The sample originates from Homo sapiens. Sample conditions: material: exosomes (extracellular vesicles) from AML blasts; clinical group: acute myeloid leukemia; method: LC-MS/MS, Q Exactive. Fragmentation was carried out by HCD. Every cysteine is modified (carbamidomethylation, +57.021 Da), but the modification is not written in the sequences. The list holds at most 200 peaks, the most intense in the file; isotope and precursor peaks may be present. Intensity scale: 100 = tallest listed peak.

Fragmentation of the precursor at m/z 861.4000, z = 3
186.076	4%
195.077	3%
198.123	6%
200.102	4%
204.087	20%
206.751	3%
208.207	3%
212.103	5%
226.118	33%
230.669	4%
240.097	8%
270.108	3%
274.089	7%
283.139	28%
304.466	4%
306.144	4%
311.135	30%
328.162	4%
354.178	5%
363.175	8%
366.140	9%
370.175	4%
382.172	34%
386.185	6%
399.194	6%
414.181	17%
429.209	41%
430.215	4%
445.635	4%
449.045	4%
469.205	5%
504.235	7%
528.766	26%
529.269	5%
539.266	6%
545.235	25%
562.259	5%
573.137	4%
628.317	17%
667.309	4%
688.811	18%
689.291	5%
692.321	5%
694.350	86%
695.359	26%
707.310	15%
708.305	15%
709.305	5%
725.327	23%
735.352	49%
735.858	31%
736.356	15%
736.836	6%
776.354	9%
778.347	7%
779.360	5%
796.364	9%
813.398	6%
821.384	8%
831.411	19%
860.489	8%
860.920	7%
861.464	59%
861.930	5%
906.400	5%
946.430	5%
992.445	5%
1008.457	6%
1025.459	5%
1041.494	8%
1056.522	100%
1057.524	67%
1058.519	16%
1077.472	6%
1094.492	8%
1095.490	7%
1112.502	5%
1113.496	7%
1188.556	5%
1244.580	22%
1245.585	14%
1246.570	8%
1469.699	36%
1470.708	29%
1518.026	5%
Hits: {"QQAAYYAQTSPQGMPQHPPAPQGQ isolated at M+1": "probable"}
Modified residues: none | Molecular formula: C112H165N33O36S | Intensity explained: 76% | Source protein: Far upstream element-binding protein 1 (FUBP1, Q96AE4) | Residues: 621-644 | Order not shown by the fragments: Q1-A3, Q8-T9, P11-Q12, G13-M14, P15-Q16, P18-A20, P21-Q24
Matched peaks: y4 (429.209), y7 (694.350), y8 (831.411), y10 (1056.522), y10^2+ (528.766), y12 (1244.580), y14 (1469.699), y14^2+ (735.352), b3 (328.162), b4 (399.194), b5 (562.259), b6 (725.327), b7 (796.364), b9 (1025.459), b10 (1112.502), b2-17 (240.097), b3-17 (311.135), b4-17 (382.172), b5-17 (545.235), b6-18 (707.310), b6-17 (708.305), b7-18 (778.347), b10-18 (1094.492), int PQ-28 (198.123), int QA (200.102), int PQ (226.118), int PQG (283.139), int AAY (306.144), int APQG (354.178), int PQH (363.175), int SPQG (370.175), int PQGM (414.181), int AAYY (469.205), int PQHPPA (628.317), y4 isotope (430.215), y10^2+ isotope (529.269), y7 isotope (695.359), b6-17 isotope (709.305), y14^2+ isotope (735.858), y14^2+ 2nd isotope (736.356), y10 isotope (1057.524), y10 2nd isotope (1058.519), b10-18 isotope (1095.490), b10 isotope (1113.496), y12 isotope (1245.585), y14 isotope (1470.708)